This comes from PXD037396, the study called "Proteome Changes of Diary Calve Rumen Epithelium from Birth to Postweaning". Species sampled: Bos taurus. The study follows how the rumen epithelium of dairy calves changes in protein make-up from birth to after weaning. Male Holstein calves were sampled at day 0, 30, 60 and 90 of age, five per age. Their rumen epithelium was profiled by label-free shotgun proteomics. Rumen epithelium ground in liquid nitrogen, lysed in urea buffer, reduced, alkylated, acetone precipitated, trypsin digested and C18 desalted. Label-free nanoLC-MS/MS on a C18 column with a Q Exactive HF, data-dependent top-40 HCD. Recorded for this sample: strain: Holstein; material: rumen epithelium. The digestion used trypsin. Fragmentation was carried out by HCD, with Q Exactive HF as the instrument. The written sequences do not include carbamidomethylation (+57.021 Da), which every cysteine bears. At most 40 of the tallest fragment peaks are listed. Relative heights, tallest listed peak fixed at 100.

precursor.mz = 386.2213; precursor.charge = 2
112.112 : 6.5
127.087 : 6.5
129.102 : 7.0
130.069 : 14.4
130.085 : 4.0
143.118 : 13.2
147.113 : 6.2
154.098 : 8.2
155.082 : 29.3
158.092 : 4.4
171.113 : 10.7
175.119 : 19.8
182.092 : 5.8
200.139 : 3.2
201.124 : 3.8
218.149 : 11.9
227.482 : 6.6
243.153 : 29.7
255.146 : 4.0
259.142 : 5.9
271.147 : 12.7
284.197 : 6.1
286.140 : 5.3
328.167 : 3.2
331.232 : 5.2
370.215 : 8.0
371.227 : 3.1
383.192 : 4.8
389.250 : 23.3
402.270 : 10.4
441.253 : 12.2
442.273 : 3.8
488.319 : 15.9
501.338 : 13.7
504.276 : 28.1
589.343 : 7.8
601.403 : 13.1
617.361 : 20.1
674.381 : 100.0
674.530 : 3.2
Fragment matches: 674.381: y6 | 155.082: b2 | 504.276: y4 | 389.250: y3 | 617.361: y5 | 175.119: y1 | 143.118: int. GI-CO | 171.113: int. GI | 127.087: a2 | 259.142: y2-NH3 | 286.140: int. GID | 383.192: b4 | 158.092: y1-NH3
ID: PGIDLTR
Probability: 0.99
PTMs: none | Elemental formula: C33H58N10O11 | Backbone bonds with an ion: 5 of 6 | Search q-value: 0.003 | Protein's organism: Bos taurus | Precursor neutral mass: 770.428 Da | Peptide ends: one end was not made by the enzyme | Order not fixed by the main ion series: L5-T6